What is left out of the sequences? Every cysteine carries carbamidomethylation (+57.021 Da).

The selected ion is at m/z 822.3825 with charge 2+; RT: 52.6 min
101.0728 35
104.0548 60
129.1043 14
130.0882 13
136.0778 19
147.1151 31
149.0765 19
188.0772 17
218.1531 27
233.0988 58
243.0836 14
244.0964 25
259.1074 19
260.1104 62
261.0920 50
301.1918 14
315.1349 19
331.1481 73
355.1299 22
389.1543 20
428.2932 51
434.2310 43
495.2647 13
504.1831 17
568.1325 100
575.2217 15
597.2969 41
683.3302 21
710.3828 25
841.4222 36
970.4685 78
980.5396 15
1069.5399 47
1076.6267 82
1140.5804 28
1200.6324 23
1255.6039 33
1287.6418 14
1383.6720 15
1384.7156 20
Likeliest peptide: MEQDAVEMLYSEAK (confident, 99%)
Elemental formula: C69H110N16O26S2; Calculated mass: 1642.7219 Da; Intensity explained: 59%; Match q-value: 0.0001; Residues whose order the peaks leave open: M1-E2, S11-E12
Assigned peaks:
* 147.1151 = y1
* 218.1531 = y2
* 434.2310 = y4
* 597.2969 = y5
* 710.3828 = y6
* 841.4222 = y7
* 970.4685 = y8
* 1069.5399 = y9
* 1140.5804 = y10
* 1255.6039 = y11
* 1383.6720 = y12
* 261.0920 = b2
* 389.1543 = b3
* 504.1831 = b4
* 575.2217 = b5
* 129.1043 = y1-H2O
* 130.0882 = y1-NH3
* 683.3302 = y12-H2O^2+
* 243.0836 = b2-H2O
* 233.0988 = a2
* 244.0964 = internal QD
* 315.1349 = internal QDA
* 101.0728 = imm Q
* 104.0548 = imm M
* 136.0778 = imm Y

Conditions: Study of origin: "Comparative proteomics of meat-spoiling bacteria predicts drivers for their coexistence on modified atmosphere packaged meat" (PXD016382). Experimental condition: material: bacterial cells; medium: meat simulation medium; time: exponential growth phase. Digested with trypsin. Fragmentation: HCD; instrument: Q Exactive HF-X.